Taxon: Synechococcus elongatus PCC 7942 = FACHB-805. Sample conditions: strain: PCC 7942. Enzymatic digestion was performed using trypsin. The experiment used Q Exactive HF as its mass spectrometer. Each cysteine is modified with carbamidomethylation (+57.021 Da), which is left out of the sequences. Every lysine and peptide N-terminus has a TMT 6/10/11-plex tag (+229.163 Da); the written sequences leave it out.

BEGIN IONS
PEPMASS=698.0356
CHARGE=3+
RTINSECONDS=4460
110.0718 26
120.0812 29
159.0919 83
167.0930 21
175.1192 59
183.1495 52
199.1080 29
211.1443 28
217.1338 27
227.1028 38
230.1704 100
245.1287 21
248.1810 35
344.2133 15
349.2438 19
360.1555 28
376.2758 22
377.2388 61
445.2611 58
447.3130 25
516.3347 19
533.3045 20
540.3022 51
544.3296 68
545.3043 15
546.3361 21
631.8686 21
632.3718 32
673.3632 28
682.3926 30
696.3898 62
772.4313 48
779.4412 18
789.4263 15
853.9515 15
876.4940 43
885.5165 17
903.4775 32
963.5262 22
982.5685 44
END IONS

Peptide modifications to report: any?
Negative.

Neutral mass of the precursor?
2091.085 Da; that is (m/z − 1.00728) times 3.

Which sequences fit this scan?
  NTVPFDPESPFVTSGIR 99%

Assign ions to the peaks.
175.1192  y1+
533.3045  y5+
632.3718  y6+
779.4412  y7+
876.4940  y8+
963.5262  y9+
344.2133  b1+
445.2611  b2+
544.3296  b3+
903.4775  b6+
516.3347  a3+
360.1555  internal PFD
120.0812  imm F
230.1704  intact tag

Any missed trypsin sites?
Count: 0.

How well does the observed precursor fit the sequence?
Since the calculated m/z is 698.0353, the error works out to +0.5 ppm.

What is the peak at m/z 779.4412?
mz=779.4412; ion=y7+; description=the last 7 residues (FVTSGIR), charge 1+